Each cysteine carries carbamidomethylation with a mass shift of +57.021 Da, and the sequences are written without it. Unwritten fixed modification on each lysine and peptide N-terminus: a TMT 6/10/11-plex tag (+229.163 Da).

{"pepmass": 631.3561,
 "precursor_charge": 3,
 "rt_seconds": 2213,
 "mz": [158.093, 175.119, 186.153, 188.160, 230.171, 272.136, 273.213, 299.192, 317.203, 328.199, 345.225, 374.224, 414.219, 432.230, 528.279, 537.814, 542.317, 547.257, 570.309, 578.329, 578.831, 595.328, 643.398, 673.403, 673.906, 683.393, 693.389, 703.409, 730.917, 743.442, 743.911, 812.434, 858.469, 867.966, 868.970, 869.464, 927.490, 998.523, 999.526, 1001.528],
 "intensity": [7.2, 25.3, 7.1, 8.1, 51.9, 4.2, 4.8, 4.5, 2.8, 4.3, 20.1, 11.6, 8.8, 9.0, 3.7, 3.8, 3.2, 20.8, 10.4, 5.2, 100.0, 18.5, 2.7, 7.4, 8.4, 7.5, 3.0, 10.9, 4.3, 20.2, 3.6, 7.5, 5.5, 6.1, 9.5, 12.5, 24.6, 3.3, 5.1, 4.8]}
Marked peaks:
175.119: y1
703.409: y6
673.403: y10++
730.917: y11++
317.203: b1
432.230: b2
547.257: b3
537.814: b6++
595.328: b7++
158.093: y1-NH3
272.136: y2-NH3
414.219: b2-H2O
693.389: b9-H2O++
743.911: b10-H2O++
643.398: int(DLGK)
230.171: cleaved tag
673.906: y10++ 13C
Possible peptides:
1. SDDLGKDLTTVNR (confidence 99%)
Modifications: only the fixed ones | Formula: C74[13C]8H140N20[15N]2O28 | Mass error: +2.5 ppm | Intensity explained: 40% | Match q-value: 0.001 | Protein match: Spectrin beta chain, erythrocytic (Sptb, P15508) | Protein's organism: Mus musculus | Observed mass: 1891.046 Da

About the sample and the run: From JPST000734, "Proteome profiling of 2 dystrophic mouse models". Organism: Mus musculus. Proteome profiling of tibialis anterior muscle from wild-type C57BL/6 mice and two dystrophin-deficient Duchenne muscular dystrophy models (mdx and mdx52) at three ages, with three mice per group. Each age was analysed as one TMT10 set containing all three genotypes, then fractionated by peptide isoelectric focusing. Conditions of this sample: strain: C57BL/6 background; material: tibialis anterior muscle; health: mixed: healthy and Duchenne muscular dystrophy models; time: 16 weeks of age; multiplexed genotypes: wild type, mdx, mdx52 (3 mice each); fraction: IEF fraction 33. Protein cleavage by trypsin. Run on Q Exactive, fragmented with HCD.